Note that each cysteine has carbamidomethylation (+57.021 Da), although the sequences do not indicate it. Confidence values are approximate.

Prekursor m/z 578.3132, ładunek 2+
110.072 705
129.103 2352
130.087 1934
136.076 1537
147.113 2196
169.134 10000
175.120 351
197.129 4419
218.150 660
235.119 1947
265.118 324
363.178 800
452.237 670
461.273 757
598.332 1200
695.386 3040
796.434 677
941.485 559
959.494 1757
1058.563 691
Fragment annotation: y1 +K = 147.113, y4 +QSV = 461.273, y5 +H = 598.332, y6 +P = 695.386, y7 +T = 796.434, y8 +Y = 959.494, y9 +V = 1058.563, b2 +PV = 197.129, y1-H2O = 129.103, y1-NH3 = 130.087, y8-H2O = 941.485, a2 = 169.134, internal PH = 235.119, internal YT = 265.118, internal PHQ = 363.178, immonium H = 110.072, immonium Y = 136.076
Possible sequences:
1. PVYTPHQSVK (99%)
Modified residues: none
Explained intensity: 95%
Cleavages seen: 7 of 9
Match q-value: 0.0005
Species: Equus caballus
Measured neutral mass: 1154.612 Da

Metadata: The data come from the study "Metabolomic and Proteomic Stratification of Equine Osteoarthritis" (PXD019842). Biological source: Equus caballus. Sample conditions: material: synovial fluid; extract: ProteoMiner depleted. The peptides come from proteins digested with trypsin. The data come from Q Exactive.